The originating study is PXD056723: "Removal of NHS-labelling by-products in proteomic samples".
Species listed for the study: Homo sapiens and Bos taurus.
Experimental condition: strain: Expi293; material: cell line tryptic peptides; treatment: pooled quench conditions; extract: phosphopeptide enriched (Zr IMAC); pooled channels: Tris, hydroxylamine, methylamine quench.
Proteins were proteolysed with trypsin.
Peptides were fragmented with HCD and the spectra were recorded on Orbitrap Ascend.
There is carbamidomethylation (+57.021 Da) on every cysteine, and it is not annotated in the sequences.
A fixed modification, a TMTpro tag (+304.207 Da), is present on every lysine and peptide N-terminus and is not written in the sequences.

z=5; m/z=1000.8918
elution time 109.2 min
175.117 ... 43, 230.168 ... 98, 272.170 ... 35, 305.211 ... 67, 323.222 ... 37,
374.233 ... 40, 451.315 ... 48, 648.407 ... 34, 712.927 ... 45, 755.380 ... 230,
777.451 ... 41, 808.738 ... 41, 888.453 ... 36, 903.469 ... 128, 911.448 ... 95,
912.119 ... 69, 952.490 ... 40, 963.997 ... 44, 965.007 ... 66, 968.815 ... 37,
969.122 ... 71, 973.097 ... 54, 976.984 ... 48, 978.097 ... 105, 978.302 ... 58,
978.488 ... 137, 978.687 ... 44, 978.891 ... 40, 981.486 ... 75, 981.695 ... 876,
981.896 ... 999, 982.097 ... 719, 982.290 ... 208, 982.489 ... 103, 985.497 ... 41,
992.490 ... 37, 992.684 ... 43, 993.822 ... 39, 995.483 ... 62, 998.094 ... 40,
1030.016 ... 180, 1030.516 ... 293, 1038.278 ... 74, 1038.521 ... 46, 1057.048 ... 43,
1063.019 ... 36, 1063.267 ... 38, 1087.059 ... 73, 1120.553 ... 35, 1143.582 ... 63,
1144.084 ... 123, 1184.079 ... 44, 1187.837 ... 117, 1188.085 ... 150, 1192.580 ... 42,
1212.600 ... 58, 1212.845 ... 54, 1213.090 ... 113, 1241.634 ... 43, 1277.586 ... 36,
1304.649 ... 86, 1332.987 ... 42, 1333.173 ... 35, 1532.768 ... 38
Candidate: TGSSLLKEEEEDGQEGS(ph)IHNLPLVTSQRPFYDGPMPTPR
Est. probability: 0.85
Mods: phosphorylation on S17; Chemical formula: C202[13C]14H342N53[15N]4O74PS; Calculated mass: 4999.4560 Da; Error: -6.7 ppm; Bond coverage: 11 of 38; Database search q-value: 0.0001; Protein: WD repeat and HMG-box DNA-binding protein 1 (WDHD1, O75717); Protein's organism: Homo sapiens; Order taken from the database: T1-K7, E10-D12, G13-H19, N20-L21, L23-R28, P29-D32, G33-T37
Explained peaks: 175.12 is y1; 272.17 is y2; 305.21 is tag ion; 648.41 is b7++; 712.93 is b8++; 755.38 is y7; 777.45 is b9++; 964.00 is b12++; 981.49 is y17++; 1030.02 is y18++; 1030.52 is y18++ M+1; 1143.58 is y20++; 1144.08 is y20++ M+1; 1184.08 is b17-H3PO4++; 1277.59 is y11